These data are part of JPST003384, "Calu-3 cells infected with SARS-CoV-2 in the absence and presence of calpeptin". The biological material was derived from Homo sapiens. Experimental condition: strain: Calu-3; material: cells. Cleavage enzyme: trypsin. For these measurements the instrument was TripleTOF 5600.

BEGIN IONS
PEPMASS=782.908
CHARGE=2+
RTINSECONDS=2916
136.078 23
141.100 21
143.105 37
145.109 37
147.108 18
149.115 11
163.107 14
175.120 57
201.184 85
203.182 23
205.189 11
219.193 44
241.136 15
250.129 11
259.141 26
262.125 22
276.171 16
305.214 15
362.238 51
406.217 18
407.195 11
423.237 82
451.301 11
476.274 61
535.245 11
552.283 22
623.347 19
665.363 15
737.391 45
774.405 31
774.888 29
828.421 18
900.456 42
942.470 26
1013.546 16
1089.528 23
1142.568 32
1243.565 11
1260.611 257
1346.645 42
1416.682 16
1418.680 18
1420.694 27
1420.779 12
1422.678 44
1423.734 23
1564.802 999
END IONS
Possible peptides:
1) (itraq8)-GNFNYIEFTR: confident
PTMs: an iTRAQ 8-plex tag on the N-terminus | Intensity explained: 65% | Cleavages seen: 9 of 9 | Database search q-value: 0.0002
Ions assigned:
136.078  Y immonium
175.120  y1
259.141  y2-NH3
276.171  y2
305.214  whole tag
362.238  b1
423.237  y3
476.274  b2
535.245  y4-NH3
552.283  y4
623.347  b3
665.363  y5
737.391  b4
774.405  precursor-NH3++
828.421  y6
900.456  b5
942.470  y7
1013.546  b6
1089.528  y8
1142.568  b7
1564.802  precursor